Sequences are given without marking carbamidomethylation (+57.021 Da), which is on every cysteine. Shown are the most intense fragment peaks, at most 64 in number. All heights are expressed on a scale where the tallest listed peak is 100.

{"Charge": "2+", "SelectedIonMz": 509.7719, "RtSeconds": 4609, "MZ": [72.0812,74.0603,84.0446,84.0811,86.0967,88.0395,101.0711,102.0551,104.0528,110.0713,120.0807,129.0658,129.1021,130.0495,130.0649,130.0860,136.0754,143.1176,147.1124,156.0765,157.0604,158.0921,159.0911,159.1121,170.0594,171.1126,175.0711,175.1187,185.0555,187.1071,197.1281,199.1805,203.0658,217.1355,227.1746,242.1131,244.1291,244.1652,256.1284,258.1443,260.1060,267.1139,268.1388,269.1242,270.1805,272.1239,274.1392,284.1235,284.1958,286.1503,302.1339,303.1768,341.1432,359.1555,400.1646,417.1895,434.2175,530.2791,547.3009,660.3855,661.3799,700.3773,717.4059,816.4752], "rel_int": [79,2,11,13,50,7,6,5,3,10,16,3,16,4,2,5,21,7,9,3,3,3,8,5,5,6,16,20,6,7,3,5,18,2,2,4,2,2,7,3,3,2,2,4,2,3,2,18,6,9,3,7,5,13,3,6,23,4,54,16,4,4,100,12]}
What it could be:
1. DSVGILMQR | 0.99
PTMs: none
Calculated mass: 1017.5277 Da
Source protein: SLC30A5_7 (MEDL_24828, A0A8S3RVP8)
Protein's organism: Mytilus edulis
Peak labels:
m/z 72.0812: imm(V)
m/z 84.0446: imm(Q-NH3)
m/z 86.0967: imm(L/I)
m/z 88.0395: a1
m/z 101.0711: imm(Q)
m/z 104.0528: imm(M)
m/z 143.1176: internal GI-CO
m/z 158.0921: y1-NH3
m/z 159.1121: internal SV-CO
m/z 171.1126: internal GI
m/z 175.0711: a2
m/z 175.1187: y1
m/z 185.0555: b2-H2O
m/z 187.1071: internal SV
m/z 199.1805: internal IL-CO
m/z 203.0658: b2
m/z 227.1746: internal IL
m/z 244.1291: internal SVG
m/z 260.1060: internal MQ
m/z 270.1805: internal VGI
m/z 274.1392: a3
m/z 284.1235: b3-H2O
m/z 284.1958: internal GIL
m/z 286.1503: y2-NH3
m/z 302.1339: b3
m/z 303.1768: y2
m/z 341.1432: b4-H2O
m/z 359.1555: b4
m/z 417.1895: y3-NH3
m/z 434.2175: y3
m/z 530.2791: y4-NH3
m/z 547.3009: y4
m/z 660.3855: y5
m/z 700.3773: y6-NH3
m/z 717.4059: y6
m/z 816.4752: y7

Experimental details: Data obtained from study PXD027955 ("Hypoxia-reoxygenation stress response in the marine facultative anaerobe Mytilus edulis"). The sample originates from Mytilus edulis. Sample details: material: digestive gland mitochondria; extract: phosphoprotein enrichment; treatment: hypoxia-reoxygenation (10 min anoxia, 15 min reoxygenation). Protein cleavage by trypsin. Instrument = Q Exactive.